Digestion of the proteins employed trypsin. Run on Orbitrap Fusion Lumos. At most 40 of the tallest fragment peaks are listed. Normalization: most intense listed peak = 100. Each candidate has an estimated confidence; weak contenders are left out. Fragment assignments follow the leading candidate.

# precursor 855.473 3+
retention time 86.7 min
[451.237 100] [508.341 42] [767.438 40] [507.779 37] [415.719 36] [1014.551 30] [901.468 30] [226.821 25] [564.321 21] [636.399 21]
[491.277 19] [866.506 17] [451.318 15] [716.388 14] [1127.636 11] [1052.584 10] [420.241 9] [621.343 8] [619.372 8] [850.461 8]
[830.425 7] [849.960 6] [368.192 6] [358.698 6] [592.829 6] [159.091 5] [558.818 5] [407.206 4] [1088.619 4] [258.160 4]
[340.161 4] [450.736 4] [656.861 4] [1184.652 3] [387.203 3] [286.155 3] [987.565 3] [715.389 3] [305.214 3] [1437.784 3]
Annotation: y1 +K(+304.21) = 451.318, y2 +G = 508.341, y3 +Q = 636.399, y4 +M = 767.438, y5 +V = 866.506, y6 +W = 1052.584, y11 = 1437.784, b1 +(+304.21)-D = 420.241, b2 +A = 491.277, b4 +PQ = 716.388, b5 +N = 830.425, b6 +A = 901.468, b7 +I = 1014.551, b8 +I = 1127.636, b9 +G = 1184.652, y3-NH3 = 619.372, int(WV-CO) = 258.160, int(WV) = 286.155, int(PQN) = 340.161, int(SLW) = 387.203, Imm-W = 159.091, whole tag = 305.214
Putative peptide: (+304.21)-DAPQNAIIGGASLWVMQGK(+304.21)
Conf.: high
Runners-up: none in contention
Modifications: a TMTpro tag on the N-terminus and a TMTpro tag on K19; Monoisotopic mass: 2563.4078 Da; Share of listed intensity explained: 51%; Backbone bonds with an ion: 14 of 18; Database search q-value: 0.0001